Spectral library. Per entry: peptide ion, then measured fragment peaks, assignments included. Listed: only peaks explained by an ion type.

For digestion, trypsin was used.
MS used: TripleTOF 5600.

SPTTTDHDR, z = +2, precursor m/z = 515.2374
	70.064	86 = imm(P)
	74.062	39 = imm(T)
	157.093	56 = a2
	175.124	53 = y1
	185.093	73 = b2
	268.126	48 = b3-H2O
	286.143	43 = b3
	423.207	34 = y7++
	427.208	77 = y3
	471.718	69 = y8++
	506.219	47 = parent-H2O++
	542.226	34 = y4
	643.284	52 = y5
	744.332	100 = y6
	827.368	40 = y7-H2O
	845.389	64 = y7
Confidence: secure

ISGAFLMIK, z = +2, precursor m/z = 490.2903
	84.083	5 = imm(K-NH3)
	86.097	100 = imm(L/I)
	120.079	16 = imm(F)
	147.110	5 = y1
	173.123	21 = a2
	201.124	18 = b2
	240.135	5 = b3-H2O
	391.238	6 = y3
	476.242	7 = b5
	504.317	7 = y4
	651.388	7 = y5
	779.450	30 = y7
	866.471	59 = y8
Confidence: secure